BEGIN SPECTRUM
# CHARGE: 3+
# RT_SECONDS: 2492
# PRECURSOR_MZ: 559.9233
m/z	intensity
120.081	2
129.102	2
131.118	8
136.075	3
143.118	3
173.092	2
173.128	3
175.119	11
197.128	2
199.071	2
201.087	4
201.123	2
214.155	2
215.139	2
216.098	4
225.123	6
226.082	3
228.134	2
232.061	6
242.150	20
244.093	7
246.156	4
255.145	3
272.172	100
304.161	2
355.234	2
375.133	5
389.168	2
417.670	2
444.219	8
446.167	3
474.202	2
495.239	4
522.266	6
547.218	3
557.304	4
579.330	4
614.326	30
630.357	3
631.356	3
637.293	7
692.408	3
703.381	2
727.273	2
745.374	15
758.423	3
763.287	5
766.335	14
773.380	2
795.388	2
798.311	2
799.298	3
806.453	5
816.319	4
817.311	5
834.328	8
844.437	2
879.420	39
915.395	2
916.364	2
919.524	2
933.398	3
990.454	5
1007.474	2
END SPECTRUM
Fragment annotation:
y1 +R	175.119
y2 +P	272.172
y4 +GD	444.219
y5 +L	557.304
y6 +G	614.326
y8 +VM	844.437
b2 +NE	244.093
b3 +M	375.133
b4 +A	446.167
b5 +T	547.218
b7 +SE	763.287
b8 +A	834.328
b9 +V	933.398
y2-NH3	255.145
b2-H2O	226.082
b8-H2O	816.319
b9-H2O	915.395
b9-NH3	916.364
a2	216.098
internal AT	173.092
internal EA	201.087
internal GLG	228.134
internal ATSE	389.168
Rank 1: NEMATSEAVMGLGDPR
Match probability: 0.99
Alternative assignments: none
PTMs: none
Elemental formula: C67H112N20O26S2
Bonds covered: 12 of 15
From protein: Gamma-aminobutyric acid receptor subunit beta-2 (GABRB2, P47870)
Residues: 413-428

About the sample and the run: Sample species: Homo sapiens. Protein cleavage by trypsin. Fragmentation used: HCD.